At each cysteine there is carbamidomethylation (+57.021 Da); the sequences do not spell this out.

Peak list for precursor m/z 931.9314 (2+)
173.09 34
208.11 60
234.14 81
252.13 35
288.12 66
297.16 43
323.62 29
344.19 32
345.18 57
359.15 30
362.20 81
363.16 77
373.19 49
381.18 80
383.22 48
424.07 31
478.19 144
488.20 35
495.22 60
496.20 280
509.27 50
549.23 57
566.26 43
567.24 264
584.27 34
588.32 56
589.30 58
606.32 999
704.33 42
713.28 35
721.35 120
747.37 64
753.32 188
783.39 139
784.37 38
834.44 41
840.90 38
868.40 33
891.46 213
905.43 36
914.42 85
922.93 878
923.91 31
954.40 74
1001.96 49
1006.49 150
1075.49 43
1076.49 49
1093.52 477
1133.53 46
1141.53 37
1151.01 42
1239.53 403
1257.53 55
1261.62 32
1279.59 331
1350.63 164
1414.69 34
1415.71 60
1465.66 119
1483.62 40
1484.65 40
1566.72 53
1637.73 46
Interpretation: QPATDAWSDGLDPFQSK, probability 99%
Mods: none
Molecular formula: C82H119N21O29
Calculated monoisotopic mass: 1861.8483 Da
Bond coverage: 14 of 16
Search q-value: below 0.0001
Taxon: Ferrimicrobium acidiphilum
Precursor neutral mass: 1861.848 Da
Order not shown by the fragments: Q1-P2, S16-K17
Peak assignments:
mz,ion
606.32,y5
922.93,precursor-H2O++
1093.52,y10
1239.53,b12-H2O
1279.59,y11
496.20,b5-NH3
567.24,b6-NH3
891.46,y8
753.32,b7-NH3
1350.63,y12
1006.49,y9
721.35,y6
1465.66,y13
234.14,y2
362.20,y3
381.18,b4-NH3
363.16,FQS internal
954.40,b9-H2O
288.12,ATD internal
208.11,b2-H2O
495.22,b5-H2O
589.30,y5-NH3
345.18,y3-NH3
588.32,y5-H2O
1257.53,b12
1566.72,y14
509.27,y4
1076.49,y10-NH3
373.19,PFQ internal
1637.73,y15
566.26,b6-H2O
297.16,b3
704.33,y6-NH3
834.44,y7
173.09,AT internal
584.27,b6
344.19,y3-H2O
359.15,ATDA internal

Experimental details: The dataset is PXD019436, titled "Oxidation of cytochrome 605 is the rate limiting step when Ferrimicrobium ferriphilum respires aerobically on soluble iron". The specimen is from Ferrimicrobium acidiphilum DSM 19497. Sample details: strain: DSM 19497; material: cells. Enzymatic digestion was performed using trypsin. The instrument was Orbitrap Fusion, and the fragmentation method was HCD.